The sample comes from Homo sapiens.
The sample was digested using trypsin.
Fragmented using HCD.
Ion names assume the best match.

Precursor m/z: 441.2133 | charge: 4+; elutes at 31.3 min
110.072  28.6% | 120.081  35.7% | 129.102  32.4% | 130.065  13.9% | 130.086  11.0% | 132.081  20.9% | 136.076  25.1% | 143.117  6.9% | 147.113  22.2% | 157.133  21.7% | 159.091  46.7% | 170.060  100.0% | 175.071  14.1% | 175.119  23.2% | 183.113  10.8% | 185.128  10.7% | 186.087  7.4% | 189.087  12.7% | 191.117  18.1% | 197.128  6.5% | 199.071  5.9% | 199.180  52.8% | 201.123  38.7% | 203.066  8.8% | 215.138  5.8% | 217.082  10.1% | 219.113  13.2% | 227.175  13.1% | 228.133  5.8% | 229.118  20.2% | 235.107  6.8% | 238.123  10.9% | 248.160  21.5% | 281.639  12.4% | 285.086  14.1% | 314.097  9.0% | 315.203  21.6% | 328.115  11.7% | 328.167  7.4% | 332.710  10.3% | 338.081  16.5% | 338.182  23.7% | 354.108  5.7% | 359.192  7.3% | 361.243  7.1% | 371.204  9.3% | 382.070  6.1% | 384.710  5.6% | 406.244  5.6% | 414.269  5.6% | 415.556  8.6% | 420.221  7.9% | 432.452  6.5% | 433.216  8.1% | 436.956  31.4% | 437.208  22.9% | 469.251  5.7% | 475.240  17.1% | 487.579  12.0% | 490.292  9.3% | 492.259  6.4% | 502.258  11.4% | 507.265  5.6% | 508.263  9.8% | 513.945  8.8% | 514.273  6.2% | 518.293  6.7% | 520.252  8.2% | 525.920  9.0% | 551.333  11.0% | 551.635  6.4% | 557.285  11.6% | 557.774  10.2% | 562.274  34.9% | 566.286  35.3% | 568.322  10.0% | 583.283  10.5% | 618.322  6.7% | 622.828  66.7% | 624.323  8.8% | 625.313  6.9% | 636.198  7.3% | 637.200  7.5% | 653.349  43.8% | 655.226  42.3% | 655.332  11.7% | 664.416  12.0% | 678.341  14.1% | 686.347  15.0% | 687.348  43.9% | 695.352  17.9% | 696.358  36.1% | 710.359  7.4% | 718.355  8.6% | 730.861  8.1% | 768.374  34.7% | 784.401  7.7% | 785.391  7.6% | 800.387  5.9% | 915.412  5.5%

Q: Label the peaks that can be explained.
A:
- 175.12: y1 +R
- 338.18: y2 +Y
- 475.24: y3 +H
- 238.12: y3^2
- 562.27: y4 +S
- 281.64: y4^2
- 718.36: y6 +GV
- 502.26: y8^2 +RE
- 566.29: y9^2 +Q
- 622.83: y10^2 +L
- 415.56: y10^3
- 687.35: y11^2 +E
- 730.86: y12^2 +S
- 487.58: y12^3
- 525.92: y13^3 +D
- 557.29: y9-H2O^2
- 557.77: y9-NH3^2
- 678.34: y11-H2O^2
- 436.96: precursor-NH3^4
- 110.07: imm H
- 136.08: imm Y
- 159.09: imm W
- 437.21: precursor-NH3^4 13C

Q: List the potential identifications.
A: WDSELQREGVSHYR
How sure: 0.99